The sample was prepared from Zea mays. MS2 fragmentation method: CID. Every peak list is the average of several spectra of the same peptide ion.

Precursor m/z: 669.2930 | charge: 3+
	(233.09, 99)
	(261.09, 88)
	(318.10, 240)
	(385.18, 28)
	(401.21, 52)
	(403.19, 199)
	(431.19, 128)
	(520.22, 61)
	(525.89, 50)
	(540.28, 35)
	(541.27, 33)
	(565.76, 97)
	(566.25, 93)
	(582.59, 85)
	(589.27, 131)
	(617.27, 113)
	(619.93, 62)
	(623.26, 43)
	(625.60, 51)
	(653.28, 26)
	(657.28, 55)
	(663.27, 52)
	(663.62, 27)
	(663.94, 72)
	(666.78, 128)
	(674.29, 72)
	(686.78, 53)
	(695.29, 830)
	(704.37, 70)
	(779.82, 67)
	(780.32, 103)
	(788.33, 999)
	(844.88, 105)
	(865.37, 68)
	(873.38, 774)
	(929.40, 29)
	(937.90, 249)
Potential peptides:
- MEGLWGSDC[+57.0215]HEFRPER - 99%
Chemical formula: C85H124N26O27S2 | Order taken from the database: C9-E11, F12-R13, P14-R16
Annotated peaks: 233.09: a2+, 261.09: b2+, 318.10: b3+, 401.21: y3+, 403.19: a4+, 431.19: b4+, 540.28: y4-NH3+, 565.76: y8++, 566.25: y8++ isotope, 582.59: y14+++, 589.27: a5+, 617.27: b5+, 623.26: y9++, 625.60: y15+++, 663.62: p-NH3+++, 666.78: y10++, 674.29: b6+, 686.78: y11-NH3++, 695.29: y11++, 704.37: y5+, 779.82: y12-NH3++, 780.32: y12-NH3++ isotope, 788.33: y12++, 844.88: y13++, 873.38: y14++, 929.40: y15-NH3++, 937.90: y15++